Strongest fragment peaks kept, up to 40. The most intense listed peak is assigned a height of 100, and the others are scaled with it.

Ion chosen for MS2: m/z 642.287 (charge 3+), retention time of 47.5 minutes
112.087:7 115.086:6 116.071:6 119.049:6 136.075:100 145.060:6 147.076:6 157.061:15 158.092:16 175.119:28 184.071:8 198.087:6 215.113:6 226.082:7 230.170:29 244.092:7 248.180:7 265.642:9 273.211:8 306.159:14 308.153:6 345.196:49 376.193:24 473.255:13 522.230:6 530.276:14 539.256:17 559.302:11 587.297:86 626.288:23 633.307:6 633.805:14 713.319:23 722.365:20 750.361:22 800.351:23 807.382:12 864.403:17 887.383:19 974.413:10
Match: [TMT6plex]-N[Deamidated]QGGYGGSSSSSSYGSGR
Chance of being right: 0.95
Could also be: none in contention
Explained intensity: 82%
Ions assigned: 112.087 [Imm-R-NH3]; 136.075 [Imm-Y]; 145.060 [GS internal]; 158.092 [y1-NH3]; 175.119 [y1]; 215.113 [y2-NH3]; 230.170 [cleaved tag]; 345.196 [b1]; 376.193 [y4]; 473.255 [b2]; 522.230 [y5-NH3]; 530.276 [b3]; 539.256 [y5]; 559.302 [a4]; 587.297 [b4]; 626.288 [y6]; 713.319 [y7]; 722.365 [a5]; 750.361 [b5]; 800.351 [y8]; 807.382 [b6]; 864.403 [b7]; 887.383 [y9]; 974.413 [y10]

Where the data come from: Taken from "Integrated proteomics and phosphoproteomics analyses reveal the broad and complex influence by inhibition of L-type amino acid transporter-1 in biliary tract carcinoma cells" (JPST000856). Taxonomy: Homo sapiens. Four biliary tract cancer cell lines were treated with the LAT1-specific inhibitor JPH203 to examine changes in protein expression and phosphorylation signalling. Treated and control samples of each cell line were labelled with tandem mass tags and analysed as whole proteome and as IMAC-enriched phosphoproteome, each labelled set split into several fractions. The enzyme used for digestion was trypsin. Mass spectrometer used: Q Exactive.